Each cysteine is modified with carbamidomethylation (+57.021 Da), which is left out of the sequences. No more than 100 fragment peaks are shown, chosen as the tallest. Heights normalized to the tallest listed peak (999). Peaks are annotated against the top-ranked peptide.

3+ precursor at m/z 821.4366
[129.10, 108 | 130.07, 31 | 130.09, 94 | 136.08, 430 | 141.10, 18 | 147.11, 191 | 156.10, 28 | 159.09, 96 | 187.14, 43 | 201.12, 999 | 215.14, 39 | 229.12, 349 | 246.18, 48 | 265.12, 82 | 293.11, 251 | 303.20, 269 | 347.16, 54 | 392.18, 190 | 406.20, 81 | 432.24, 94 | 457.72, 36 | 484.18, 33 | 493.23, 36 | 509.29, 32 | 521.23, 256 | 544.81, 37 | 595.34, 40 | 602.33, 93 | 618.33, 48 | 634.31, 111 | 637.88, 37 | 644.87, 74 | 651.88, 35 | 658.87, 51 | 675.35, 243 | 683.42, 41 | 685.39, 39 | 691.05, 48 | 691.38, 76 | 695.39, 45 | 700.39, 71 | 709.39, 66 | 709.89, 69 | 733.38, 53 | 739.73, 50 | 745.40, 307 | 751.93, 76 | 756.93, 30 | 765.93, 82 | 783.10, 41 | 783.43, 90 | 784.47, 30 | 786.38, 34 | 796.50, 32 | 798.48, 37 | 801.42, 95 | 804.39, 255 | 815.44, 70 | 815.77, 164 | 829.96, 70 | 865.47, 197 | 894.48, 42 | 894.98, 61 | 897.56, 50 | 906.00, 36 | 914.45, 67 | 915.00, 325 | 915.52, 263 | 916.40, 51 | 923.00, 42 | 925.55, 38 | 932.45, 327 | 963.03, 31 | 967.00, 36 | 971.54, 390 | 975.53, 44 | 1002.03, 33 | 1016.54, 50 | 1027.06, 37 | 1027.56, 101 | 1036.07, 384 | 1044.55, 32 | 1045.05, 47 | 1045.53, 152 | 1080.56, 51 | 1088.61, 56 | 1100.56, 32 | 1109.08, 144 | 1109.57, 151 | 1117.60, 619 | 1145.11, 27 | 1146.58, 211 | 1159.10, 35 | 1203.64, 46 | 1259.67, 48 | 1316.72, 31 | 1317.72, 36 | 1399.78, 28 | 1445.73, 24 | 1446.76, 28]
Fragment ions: y1 +K 147.11, y2 +V 246.18, y3 +G 303.20, y4 +E 432.24, y5 +W 618.33, y6 +G 675.35, y7 +E 804.39, y8 +Q 932.45, y9 +I 1045.53, y10 +T 1146.58, y11 +I 1259.67, y13 +GE 1445.73, y14++ +R 801.42, y15++ +K 865.47, y16++ +V 915.00, y17++ +L 971.54, y18++ +E 1036.07, y19++ +Y 1117.60, y19+++ 745.40, y20+++ +I 783.10, b2 +DI 229.12, b3 +Y 392.18, b4 +E 521.23, b5 +L 634.31, b6 +V 733.38, b8++ +KR 509.29, b10 +GE 1203.64, b10++ 602.33, b11 +I 1316.72, b11++ 658.87, b12++ +T 709.39, b13++ +I 765.93, b14++ +Q 829.96, b15++ +E 894.48, b16++ +G 923.00, b18++ +WE 1080.56, y1-H2O 129.10, y1-NH3 130.09, y7-H2O 786.38, y8-H2O++ 457.72, y16-H2O++ 906.00, y17-NH3++ 963.03, y18-H2O++ 1027.06, b12-H2O++ 700.39, b13-H2O++ 756.93, b19-NH3++ 1100.56, a2 201.12, a4 493.23, parent-H2O+++ 815.44, parent-NH3+++ 815.77, int IT-CO 187.14, int IT 215.14, int YE-CO 265.12, int YE 293.11, int IYE 406.20, immonium Y 136.08, immonium W 159.09, b12++ iso1 709.89, y20+++ iso1 783.43, b15++ iso1 894.98, b11 iso1 1317.72
Match: DIYELVKRGEITIQEGWEGVK - confident, 99%
Elemental formula: C111H176N28O35
Mass error: +1.1 ppm
Intensity explained: 81%
Cleavages seen: 19 of 20
Source protein: Ras-related protein Rab-39B (RAB39B, Q96DA2)
Position in protein: 170-190
Measured neutral mass: 2461.288 Da
Residues whose order the peaks leave open: G9-E10

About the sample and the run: Sampled organism(s): Homo sapiens. Protease for the digest: trypsin. Fragmentation used: HCD.